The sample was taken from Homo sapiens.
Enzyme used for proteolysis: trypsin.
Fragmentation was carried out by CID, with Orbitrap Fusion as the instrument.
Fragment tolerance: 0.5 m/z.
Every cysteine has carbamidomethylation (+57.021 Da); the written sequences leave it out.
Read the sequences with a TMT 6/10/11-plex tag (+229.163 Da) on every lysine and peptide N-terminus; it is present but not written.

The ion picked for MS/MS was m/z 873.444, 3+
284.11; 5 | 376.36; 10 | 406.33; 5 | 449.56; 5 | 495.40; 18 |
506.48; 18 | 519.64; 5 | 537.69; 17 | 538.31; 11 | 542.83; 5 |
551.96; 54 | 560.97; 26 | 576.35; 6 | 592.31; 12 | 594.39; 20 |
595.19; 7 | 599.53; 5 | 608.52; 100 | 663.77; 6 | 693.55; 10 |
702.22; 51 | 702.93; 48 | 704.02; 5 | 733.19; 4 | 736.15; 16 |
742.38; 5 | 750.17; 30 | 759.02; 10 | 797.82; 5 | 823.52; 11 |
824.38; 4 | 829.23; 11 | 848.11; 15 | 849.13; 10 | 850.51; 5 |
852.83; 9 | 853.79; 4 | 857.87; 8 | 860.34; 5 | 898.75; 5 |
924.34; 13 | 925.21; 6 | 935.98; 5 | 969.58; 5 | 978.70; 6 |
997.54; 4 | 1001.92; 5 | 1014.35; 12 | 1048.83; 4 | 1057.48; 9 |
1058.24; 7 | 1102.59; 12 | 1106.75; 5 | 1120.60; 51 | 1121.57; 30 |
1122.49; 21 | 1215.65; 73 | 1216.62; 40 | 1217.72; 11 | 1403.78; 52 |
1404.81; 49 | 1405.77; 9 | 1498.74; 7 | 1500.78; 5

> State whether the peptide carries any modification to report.
Yes, the following: oxidation on M5.

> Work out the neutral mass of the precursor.
The neutral mass is 2617.310 Da, from (m/z − 1.00728) × 3.

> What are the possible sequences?
LDHSM(+15.99)CIIPWPVTCASEK, 0.99

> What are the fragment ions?
y1 376.36, b6++ 495.40, b7++ 551.96, y8++ 560.97, y3 592.31, b8++ 608.52, y10-H2O++ 693.55, y10++ 702.22, b10++ 750.17, y11++ 759.02, y5 823.52, y5 13C 824.38, b12++ 848.11, b13++ 898.75, y6 924.34, y6 13C 925.21, b14++ 978.70, b15++ 1014.35, b16++ 1057.48, b7 or y8-H2O 1102.59, y8 1120.60, y8 13C 1121.57, b8 1215.65, b8 13C 1216.62, y10 1403.78, y10 13C 1404.81, b10 1498.74

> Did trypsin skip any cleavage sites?
No site was missed.

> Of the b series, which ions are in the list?
b6, b7, b8, b10, b12, b13, b14, b15 and b16.

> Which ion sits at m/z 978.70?
It is b14++ at m/z 978.70: the first 14 residues (LDHSMCIIPWPVTC), charge 2+.

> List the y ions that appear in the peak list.
y1, y3, y5, y6, y8, y10 and y11.